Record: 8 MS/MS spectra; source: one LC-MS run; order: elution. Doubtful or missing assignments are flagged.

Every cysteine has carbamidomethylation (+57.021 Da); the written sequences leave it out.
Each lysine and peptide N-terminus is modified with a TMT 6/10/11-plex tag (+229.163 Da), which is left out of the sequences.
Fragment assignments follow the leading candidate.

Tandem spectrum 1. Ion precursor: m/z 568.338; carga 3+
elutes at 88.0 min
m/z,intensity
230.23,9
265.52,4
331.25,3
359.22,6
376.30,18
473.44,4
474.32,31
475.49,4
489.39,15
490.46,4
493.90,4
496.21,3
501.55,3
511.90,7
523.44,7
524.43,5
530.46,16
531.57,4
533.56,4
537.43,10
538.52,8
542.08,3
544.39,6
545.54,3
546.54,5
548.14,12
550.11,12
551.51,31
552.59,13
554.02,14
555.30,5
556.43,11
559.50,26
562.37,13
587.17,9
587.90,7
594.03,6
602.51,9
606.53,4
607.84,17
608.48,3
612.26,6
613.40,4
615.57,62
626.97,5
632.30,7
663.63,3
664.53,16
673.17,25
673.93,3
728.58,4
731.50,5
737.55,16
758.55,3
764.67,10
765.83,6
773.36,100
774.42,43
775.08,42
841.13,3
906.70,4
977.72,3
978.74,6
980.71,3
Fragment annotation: none made
Leading candidate: no confident match

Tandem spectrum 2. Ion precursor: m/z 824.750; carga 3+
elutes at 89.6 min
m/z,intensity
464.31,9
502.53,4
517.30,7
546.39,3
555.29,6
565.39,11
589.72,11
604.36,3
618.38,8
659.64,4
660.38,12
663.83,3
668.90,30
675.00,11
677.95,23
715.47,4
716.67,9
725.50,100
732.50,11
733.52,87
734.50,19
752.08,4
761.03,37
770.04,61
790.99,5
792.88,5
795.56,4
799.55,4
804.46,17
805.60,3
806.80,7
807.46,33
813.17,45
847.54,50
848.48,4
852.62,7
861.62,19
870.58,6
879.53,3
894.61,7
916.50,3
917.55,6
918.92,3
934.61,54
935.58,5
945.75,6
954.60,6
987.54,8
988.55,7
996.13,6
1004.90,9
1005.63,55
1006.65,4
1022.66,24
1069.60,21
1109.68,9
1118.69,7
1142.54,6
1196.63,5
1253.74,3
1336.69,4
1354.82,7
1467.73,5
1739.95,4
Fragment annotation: 725.50 [b14-H2O++]; 733.52 [y6]; 770.04 [b15++]; 1005.63 [y9]; 934.61 [y8]; 847.54 [y7]; 813.17 [b16++]; 761.03 [b15-H2O++]; 807.46 [b7]; 668.90 [b13-H2O++]; 1022.66 [b9]; 677.95 [b13++]; 1069.60 [b21-H2O++]; 861.62 [b17-H2O++]; 804.46 [b16-H2O++]; 660.38 [b6]; 565.39 [y4]; 464.31 [y3]; 1004.90 [b20++]; 1109.68 [b10]; 618.38 [b12-H2O++ or y5-H2O]; 987.54 [y9-H2O]; 1354.82 [b13]; 894.61 [b8]; 1118.69 [y10]; 945.75 [b19-H2O++]; 996.13 [b20-H2O++]; 870.58 [b17++]; 954.60 [b19++]; 917.55 [y8-NH3]; 1196.63 [b11]; 1467.73 [b14]; 935.58 [y8 M+1]; 1336.69 [b13-H2O]; 1739.95 [b17]; 715.47 [y6-H2O]; 1006.65 [y9 M+1]; 502.53 [b4]; 848.48 [y7 M+1]; 1253.74 [b12]; 916.50 [y8-H2O]
Leading candidate: GAGSSAFSQSSGTLASNPATFQR(me)
Probability: 0.90

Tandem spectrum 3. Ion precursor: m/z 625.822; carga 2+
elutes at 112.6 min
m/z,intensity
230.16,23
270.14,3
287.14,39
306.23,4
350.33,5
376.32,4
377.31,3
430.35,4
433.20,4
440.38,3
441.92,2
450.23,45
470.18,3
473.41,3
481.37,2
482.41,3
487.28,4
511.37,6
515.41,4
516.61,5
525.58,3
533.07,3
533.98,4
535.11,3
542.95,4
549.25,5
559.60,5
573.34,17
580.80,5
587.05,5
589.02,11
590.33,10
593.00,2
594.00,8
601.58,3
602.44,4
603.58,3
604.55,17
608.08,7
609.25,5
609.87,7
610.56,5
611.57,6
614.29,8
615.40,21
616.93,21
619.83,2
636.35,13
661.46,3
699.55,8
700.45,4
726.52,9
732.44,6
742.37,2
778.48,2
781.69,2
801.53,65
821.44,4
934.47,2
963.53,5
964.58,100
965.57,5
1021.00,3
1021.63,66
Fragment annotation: 964.58 [b6]; 1021.63 [b7]; 801.53 [b5]; 450.23 [y4]; 287.14 [y3]; 230.16 [y2]; 616.93 [prec-H2O++]; 615.40 [b4]; 636.35 [y5]; 965.57 [b6 M+1]; 487.28 [b3]; 433.20 [y4-NH3]; 821.44 [y7]; 430.35 [b2]; 270.14 [y3-NH3]; 934.47 [y8]
Leading candidate: SIGQWYGPN
Probability: 0.99

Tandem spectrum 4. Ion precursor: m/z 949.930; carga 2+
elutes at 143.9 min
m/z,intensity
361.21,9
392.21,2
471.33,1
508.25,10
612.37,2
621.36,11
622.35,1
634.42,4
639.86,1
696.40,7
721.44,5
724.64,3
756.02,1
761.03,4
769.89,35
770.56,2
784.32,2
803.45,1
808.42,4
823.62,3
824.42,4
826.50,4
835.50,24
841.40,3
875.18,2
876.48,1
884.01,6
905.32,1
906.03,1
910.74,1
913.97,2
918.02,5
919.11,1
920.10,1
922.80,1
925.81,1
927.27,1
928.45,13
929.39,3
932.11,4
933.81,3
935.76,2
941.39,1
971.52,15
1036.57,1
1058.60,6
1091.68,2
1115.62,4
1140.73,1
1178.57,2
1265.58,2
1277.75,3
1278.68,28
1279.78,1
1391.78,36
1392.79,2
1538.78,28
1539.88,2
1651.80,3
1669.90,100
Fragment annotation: 1669.90 [b13]; 1391.78 [b11]; 1538.78 [b12]; 1278.68 [b10]; 971.52 [b7]; 928.45 [y8]; 621.36 [y5]; 508.25 [y4]; 361.21 [y3]; 1058.60 [b8]; 721.44 [b5]; 824.42 [y7-NH3]; 634.42 [b4]; 1115.62 [b9]; 808.42 [b6]; 841.40 [y7]; 1651.80 [b13-H2O]; 929.39 [y8 M+1]; 1265.58 [y11]; 1178.57 [y10]; 1091.68 [y9]; 1392.79 [b11 M+1]; 1539.88 [b12 M+1]; 471.33 [b3]; 1279.78 [b10 M+1]; 622.35 [y5 M+1]
Leading candidate: GPSYSSYSGYIM(ox)MPN
Probability: 0.99

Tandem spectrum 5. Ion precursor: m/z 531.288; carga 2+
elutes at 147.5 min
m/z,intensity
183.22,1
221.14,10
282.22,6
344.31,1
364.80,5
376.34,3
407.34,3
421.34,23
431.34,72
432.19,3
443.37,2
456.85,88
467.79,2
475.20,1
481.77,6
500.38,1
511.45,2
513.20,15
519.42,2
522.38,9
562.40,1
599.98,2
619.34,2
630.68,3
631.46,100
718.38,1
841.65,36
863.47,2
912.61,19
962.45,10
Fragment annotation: 631.46 [b4]; 431.34 [y4]; 841.65 [b6]; 912.61 [b7]; 221.14 [y2]; 522.38 [prec-H2O++]; 432.19 [y4 M+1]; 443.37 [b2]; 344.31 [b1]; 500.38 [b3]
Leading candidate: NVGMPIAM
Probability: 0.99

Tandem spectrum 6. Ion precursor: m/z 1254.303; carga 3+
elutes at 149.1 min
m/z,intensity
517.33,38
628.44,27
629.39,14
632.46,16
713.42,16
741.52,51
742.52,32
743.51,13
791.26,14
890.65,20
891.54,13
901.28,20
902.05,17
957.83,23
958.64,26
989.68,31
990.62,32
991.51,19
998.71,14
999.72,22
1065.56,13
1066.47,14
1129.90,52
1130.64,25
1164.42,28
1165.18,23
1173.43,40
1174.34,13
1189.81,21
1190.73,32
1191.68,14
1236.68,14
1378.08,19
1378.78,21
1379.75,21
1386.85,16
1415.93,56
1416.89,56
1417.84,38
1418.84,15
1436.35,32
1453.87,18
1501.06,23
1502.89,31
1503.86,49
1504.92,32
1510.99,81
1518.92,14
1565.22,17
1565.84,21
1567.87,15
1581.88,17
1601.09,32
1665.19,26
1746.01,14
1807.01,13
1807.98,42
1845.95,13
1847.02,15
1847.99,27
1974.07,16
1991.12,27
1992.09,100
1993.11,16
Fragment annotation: 1415.93 [y11]; 1416.89 [y11 M+1]; 1129.90 [b19++]; 741.52 [b5]; 1173.43 [b20++]; 742.52 [b5 M+1]; 1502.89 [y12]; 989.68 [y7]; 628.44 [b4]; 999.72 [b17-H2O++]; 1189.81 [y9]; 890.65 [y6]; 1453.87 [b12]; 1565.22 [b27++]; 1581.88 [b13]; 632.46 [y4]; 1847.02 [y15 M+1]; 629.39 [b4 M+1]; 1845.95 [y15]; 1065.56 [b18++]
Leading candidate: SSSHLPAN(deam)SQDVQGYITNQSPESIVEEAQGK with an M+1 precursor
Probability: 0.55
Other candidates: SSSHLPANSQ(deam)DVQGYITNQSPESIVEEAQGK with an M+1 precursor (prob. 0.15); SSSHLPANSQDVQ(deam)GYITNQSPESIVEEAQGK with an M+1 precursor (prob. 0.10); SSSHLPANSQDVQGYITNQSPESIVEEAQGK with an M+2 precursor (prob. 0.05)
Deamidation and a 13C precursor both add about 1 Da.

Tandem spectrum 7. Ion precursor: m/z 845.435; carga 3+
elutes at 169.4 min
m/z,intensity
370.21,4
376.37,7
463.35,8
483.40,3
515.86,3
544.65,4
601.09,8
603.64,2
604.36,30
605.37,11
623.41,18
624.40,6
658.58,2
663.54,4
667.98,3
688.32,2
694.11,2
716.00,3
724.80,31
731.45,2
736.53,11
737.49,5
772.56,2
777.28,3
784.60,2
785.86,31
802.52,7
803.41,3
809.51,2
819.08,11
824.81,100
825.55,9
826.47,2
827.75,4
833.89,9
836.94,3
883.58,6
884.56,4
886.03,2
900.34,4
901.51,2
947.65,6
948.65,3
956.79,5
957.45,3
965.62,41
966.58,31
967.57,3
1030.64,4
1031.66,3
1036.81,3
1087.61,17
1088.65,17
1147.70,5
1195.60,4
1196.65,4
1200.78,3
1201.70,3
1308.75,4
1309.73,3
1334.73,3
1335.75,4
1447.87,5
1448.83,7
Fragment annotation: 965.62 [b6]; 785.86 [y12++]; 724.80 [b11++]; 966.58 [b6 M+1]; 604.36 [b3]; 623.41 [y3]; 1087.61 [y7]; 736.53 [y4]; 463.35 [y2]; 376.37 [y1]; 802.52 [b5]; 624.40 [y3 M+1]; 883.58 [y5]; 737.49 [y4 M+1]; 1447.87 [b11]; 1030.64 [y6]; 884.56 [y5 M+1]; 515.86 [y6++]; 1200.78 [y8]; 1334.73 [b10]; 667.98 [b10++]; 803.41 [b5 M+1]; 1031.66 [y6 M+1]; 784.60 [b5-H2O]
Leading candidate: CTIPTYPSGQIGFM(ox)LCSK
Probability: 0.99

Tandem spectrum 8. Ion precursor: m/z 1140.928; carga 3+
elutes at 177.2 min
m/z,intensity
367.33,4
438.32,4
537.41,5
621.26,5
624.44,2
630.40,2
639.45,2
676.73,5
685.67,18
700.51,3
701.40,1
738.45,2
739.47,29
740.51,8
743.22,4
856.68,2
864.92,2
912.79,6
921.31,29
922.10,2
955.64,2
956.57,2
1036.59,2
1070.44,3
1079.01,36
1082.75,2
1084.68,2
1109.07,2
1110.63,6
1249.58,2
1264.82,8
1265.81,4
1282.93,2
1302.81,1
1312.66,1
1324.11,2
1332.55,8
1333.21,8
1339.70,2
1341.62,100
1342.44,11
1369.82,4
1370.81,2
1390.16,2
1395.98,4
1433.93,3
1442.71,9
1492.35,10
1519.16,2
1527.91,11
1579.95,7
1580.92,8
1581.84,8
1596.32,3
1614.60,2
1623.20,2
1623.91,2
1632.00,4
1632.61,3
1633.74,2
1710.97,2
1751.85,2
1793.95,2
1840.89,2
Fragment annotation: 1341.62 [y23++]; 1079.01 [y18++]; 921.31 [y15++]; 739.47 [b5]; 685.67 [y11++]; 1527.91 [y27++]; 1492.35 [y26++]; 1442.71 [y25++]; 1580.92 [b13 M+1]; 1264.82 [b10]; 740.51 [b5 M+1]; 1579.95 [b13]; 537.41 [b3]; 743.22 [y12++]; 1265.81 [b10 M+1]; 1369.82 [y11]; 367.33 [b1]; 438.32 [b2]; 1433.93 [y25-H2O++]; 955.64 [y8]; 1623.91 [b27++]; 1370.81 [y11 M+1]; 1036.59 [b8]; 630.40 [y5]; 1084.68 [y9]; 956.57 [y8 M+1]; 624.44 [b4]
Leading candidate: HAVSDPSILDSLDLN(deam)EDEREVLINNINR
Probability: 0.80
Other candidates: HAVSDPSILDSLDLNEDEREVLINNINR with an M+1 precursor (prob. 0.05)
Deamidation and a 13C precursor both add about 1 Da.

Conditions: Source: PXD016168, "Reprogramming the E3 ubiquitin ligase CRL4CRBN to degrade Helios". organism=Homo sapiens. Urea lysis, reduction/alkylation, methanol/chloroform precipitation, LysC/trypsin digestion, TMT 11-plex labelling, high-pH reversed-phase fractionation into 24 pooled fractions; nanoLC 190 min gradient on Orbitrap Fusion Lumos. The sample: run type: fraction series; strain: Jurkat; material: cells; health: T-cell acute lymphoblastic leukemia cell line; time: 4 hours; tmt channels: vehicle (DMSO) x3, ALV1 1 µM, ALV2 1 µM; fraction: 19. Cleaved with trypsin. The peptide ions were fragmented by CID; the mass spectrometer was Orbitrap Fusion Lumos. Fragment tolerance: 0.5 m/z.